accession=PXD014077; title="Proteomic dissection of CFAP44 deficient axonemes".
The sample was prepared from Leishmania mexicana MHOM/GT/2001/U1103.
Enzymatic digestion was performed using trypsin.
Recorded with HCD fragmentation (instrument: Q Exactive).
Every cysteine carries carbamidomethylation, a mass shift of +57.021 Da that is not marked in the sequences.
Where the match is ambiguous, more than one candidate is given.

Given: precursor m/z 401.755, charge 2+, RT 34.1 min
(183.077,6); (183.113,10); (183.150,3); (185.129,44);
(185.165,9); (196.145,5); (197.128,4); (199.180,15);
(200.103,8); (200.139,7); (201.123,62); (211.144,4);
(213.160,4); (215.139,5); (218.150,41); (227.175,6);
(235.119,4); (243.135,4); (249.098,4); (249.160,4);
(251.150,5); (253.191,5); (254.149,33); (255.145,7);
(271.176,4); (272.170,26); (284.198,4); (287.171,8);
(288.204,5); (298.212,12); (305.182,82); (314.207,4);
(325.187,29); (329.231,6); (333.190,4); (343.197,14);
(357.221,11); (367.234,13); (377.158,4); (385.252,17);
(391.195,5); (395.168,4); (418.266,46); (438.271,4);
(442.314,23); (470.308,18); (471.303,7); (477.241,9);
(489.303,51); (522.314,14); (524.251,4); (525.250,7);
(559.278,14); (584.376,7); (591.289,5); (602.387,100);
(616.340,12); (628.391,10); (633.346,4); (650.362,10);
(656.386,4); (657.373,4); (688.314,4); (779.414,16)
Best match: TVLALSAK
ID confidence: almost certain, 99%
PTMs: none
Molecular formula: C36H67N9O11
Theoretical neutral mass: 801.4960 Da
Bonds covered: 5 of 7
Source protein: Uncharacterized protein (LMXM_34_3720, E9B6Q0)
Protein positions: 170-177
Species: Leishmania mexicana
Precursor neutral mass: 801.495 Da
Order not fixed by the main ion series: T1-V2, A7-K8
Peaks accounted for:
| m/z | ion |
|---|---|
| 218.150 | y_2 |
| 305.182 | y_3 |
| 418.266 | y_4 |
| 489.303 | y_5 |
| 602.387 | y_6 |
| 201.123 | b_2 |
| 314.207 | b_3 |
| 200.139 | y_2-18 |
| 287.171 | y_3-18 |
| 584.376 | y_6-18 |
| 183.113 | b_2-18 |
| 367.234 | b_4-18 |
| 185.129 | int LA |
| 185.165 | int VL-28 |
| 213.160 | int VL |
| 284.198 | int VLA |
| 298.212 | int LAL |
| 343.197 | int ALSA |